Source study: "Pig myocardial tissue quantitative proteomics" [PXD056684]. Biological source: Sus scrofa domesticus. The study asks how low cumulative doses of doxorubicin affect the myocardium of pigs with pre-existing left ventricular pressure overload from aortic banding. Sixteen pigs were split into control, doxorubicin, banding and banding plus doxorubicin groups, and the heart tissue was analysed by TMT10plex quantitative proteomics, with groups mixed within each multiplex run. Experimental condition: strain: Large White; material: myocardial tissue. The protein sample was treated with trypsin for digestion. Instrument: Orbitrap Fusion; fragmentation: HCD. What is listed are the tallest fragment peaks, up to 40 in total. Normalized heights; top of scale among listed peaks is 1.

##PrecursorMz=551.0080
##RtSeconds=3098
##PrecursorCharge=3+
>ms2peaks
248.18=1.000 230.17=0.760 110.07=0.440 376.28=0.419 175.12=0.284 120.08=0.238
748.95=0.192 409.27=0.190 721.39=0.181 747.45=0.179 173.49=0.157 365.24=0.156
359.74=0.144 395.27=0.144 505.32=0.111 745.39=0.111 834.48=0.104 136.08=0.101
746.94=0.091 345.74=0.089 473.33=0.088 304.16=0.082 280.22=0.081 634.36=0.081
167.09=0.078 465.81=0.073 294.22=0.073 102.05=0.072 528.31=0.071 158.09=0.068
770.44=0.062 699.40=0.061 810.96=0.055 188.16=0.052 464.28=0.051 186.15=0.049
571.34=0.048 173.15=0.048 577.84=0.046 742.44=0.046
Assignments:
376.28 y1+
505.32 y2+
634.36 y3+
721.39 y4+
834.48 y5+
294.22 b1++
359.74 b2++
409.27 b3++
465.81 b4++
102.05 E immonium
230.17 cleaved tag
Proposed peptides:
#1 [TMT6plex]-K[TMT6plex]MVISEEK[TMT6plex] | 0.99
Theoretical neutral mass: 1649.9995 Da
Error: +1.6 ppm
Share of listed intensity explained: 35%
Backbone bonds with an ion: 7 of 7
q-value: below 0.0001
Protein: Titin (A0A480SN35)
Residues: 4707-4714
Taxon: Sus scrofa
Stretches of unproven order: none